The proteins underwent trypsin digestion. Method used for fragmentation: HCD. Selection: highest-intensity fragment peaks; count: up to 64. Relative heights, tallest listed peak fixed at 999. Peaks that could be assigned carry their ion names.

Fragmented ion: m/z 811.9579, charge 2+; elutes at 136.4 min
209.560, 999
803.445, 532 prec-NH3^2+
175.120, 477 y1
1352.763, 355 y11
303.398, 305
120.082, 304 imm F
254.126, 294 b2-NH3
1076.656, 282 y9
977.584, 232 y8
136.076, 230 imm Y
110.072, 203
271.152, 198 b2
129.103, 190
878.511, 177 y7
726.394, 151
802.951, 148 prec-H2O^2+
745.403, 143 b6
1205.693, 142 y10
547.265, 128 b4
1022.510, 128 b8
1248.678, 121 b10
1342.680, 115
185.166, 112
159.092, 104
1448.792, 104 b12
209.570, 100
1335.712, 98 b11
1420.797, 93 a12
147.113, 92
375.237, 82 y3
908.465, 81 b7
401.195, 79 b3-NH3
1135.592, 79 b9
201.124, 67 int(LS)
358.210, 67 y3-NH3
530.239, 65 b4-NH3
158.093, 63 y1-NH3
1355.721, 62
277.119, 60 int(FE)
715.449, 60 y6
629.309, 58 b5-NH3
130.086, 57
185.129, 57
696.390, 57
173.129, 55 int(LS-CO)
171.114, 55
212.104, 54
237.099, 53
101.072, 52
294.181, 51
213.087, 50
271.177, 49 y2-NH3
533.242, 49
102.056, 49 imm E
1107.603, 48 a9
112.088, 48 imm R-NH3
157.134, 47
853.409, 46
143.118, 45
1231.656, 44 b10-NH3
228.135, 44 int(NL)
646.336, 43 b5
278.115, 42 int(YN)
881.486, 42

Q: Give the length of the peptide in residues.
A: The peptide is 13 residues long.

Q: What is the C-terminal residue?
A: R, arginine.

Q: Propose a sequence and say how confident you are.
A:
#1 NRFEVVYNLLSLR (firm, 99%)

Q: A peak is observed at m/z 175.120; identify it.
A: The identity of the m/z 175.120 peak is y1: the last residue (R), charge 1+.

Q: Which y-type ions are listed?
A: y1, y3, y6, y7, y8, y9, y10 and y11.

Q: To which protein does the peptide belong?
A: NADH dehydrogenase [ubiquinone] iron-sulfur protein 3, mitochondrial (ND-30, Q9VZU4), residues 126 to 138.